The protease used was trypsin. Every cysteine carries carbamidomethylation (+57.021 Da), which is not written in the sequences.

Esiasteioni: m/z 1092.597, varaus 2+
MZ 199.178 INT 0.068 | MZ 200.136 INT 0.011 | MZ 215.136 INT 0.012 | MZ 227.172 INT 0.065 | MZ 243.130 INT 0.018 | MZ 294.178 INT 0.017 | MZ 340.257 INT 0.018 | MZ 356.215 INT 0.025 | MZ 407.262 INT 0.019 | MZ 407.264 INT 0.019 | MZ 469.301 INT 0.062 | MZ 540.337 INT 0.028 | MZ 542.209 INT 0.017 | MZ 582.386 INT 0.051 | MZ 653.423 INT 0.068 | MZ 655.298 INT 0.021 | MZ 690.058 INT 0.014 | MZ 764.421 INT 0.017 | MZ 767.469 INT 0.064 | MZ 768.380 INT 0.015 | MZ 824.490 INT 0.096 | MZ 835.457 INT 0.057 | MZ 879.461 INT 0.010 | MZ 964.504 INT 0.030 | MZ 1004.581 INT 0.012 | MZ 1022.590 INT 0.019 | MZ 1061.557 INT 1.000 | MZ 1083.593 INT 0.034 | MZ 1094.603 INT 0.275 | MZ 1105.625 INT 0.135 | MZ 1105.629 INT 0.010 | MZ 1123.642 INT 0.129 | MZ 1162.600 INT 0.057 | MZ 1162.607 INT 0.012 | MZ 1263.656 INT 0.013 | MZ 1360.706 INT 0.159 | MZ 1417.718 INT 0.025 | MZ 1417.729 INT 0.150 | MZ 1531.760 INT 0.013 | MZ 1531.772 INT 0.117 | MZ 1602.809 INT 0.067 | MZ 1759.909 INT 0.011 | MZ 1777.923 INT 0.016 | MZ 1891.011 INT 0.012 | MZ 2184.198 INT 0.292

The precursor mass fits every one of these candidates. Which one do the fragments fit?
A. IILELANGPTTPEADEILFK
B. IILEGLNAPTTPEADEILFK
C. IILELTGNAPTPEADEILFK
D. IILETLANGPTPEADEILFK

A, peptide IILELANGPTTPEADEILFK.

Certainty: confident
Peak assignments: 199.178 -> a2, 227.172 -> b2, 294.178 -> y2, 340.257 -> b3, 407.264 -> y3, 469.301 -> b4, 542.209 -> int(PEADE), 582.386 -> b5, 653.423 -> b6, 655.298 -> int(PEADEI), 764.421 -> y6, 767.469 -> b7, 824.490 -> b8, 835.457 -> y7, 964.504 -> y8, 1004.581 -> b10-H2O, 1022.590 -> b10, 1061.557 -> y9, 1083.593 -> precursor-H2O²⁺, 1105.625 -> b11-H2O, 1123.642 -> b11, 1162.600 -> y10, 1263.656 -> y11, 1360.706 -> y12, 1417.718 -> y13, 1531.760 -> y14, 1602.809 -> y15, 1759.909 -> b17-H2O, 1777.923 -> b17, 1891.011 -> b18